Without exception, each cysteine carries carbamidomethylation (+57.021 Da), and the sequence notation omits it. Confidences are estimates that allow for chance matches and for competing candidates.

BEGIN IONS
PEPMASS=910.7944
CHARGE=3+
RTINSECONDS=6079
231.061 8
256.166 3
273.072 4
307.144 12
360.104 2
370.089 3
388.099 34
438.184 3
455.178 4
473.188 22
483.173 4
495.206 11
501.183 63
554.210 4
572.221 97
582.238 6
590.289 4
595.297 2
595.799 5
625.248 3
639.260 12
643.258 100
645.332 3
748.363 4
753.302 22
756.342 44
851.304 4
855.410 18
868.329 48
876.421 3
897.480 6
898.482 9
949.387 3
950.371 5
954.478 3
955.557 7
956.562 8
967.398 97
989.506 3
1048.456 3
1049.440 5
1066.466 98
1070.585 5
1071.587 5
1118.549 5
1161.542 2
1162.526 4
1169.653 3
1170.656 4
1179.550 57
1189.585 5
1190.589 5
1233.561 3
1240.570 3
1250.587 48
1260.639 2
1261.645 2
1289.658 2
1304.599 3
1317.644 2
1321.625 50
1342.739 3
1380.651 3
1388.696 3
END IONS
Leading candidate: VSTDQVAAEQLSLAQAELQSQWEAK
Confidence in the match: fairly confident
Other candidates: -
Modified residues: none | Formula: C117H188N32O43 | Theoretical neutral mass: 2729.3508 Da | Precursor mass error: +3.9 ppm | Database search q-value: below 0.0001 | Observed mass: 2729.361 Da | Stretches of unproven order: V1-A14, S20-K25
Peak labels: 595.297 -> y10^2; 748.363 -> y6; 876.421 -> y7; 989.506 -> y8; 1118.549 -> y9; 1189.585 -> y10; 1190.589 -> y10 M+1; 1317.644 -> y11

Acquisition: Source organism: Cricetulus griseus. The sample: strain: CHO-K1GS (non-antibody producing); material: cell pellet; medium: CD FortiCHO with 4 mM L-glutamine; treatment: cycloheximide before harvest; dose: 100 µg/ml for 5 min; time: 96 h (exponential phase). Cleavage enzyme: trypsin. Acquisition: HCD on Orbitrap Eclipse.